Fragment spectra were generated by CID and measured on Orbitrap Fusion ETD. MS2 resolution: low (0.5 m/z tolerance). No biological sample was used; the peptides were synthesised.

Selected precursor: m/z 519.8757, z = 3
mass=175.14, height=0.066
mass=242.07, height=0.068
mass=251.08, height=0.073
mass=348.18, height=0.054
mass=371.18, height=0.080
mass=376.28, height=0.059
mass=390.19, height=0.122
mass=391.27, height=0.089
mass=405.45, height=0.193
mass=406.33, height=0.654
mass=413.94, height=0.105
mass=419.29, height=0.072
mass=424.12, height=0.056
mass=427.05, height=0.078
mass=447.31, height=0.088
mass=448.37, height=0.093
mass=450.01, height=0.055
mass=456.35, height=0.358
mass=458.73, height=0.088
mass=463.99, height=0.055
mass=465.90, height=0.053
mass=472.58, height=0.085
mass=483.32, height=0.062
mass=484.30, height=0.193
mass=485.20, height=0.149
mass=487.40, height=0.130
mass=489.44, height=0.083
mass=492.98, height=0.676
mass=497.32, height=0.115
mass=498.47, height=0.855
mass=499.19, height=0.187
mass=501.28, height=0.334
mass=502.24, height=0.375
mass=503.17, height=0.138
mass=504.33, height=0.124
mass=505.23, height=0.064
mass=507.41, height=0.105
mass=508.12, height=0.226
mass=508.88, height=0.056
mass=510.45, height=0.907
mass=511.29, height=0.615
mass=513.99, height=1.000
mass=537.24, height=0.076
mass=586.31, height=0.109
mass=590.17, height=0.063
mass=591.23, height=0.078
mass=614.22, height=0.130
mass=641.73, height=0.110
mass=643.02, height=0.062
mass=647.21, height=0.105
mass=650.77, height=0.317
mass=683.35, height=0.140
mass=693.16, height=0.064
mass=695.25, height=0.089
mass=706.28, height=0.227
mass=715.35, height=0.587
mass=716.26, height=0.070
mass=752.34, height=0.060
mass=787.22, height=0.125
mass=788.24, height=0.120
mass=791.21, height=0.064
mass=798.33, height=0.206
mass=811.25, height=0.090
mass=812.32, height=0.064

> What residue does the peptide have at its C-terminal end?
Arginine [R].

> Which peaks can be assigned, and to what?
175.14 -> y1, 614.22 -> y4, 376.28 -> y5++, 456.35 -> y6++, 586.31 -> y8++, 650.77 -> y9++, 715.35 -> y10++, 647.21 -> b5, 472.58 -> b7++, 537.24 -> b8++, 683.35 -> b10-H2O++, 513.99 -> p-H2O+++

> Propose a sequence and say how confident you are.
KEEMEC(+57.02)HEYM(+15.99)R
Estimated probability: 99%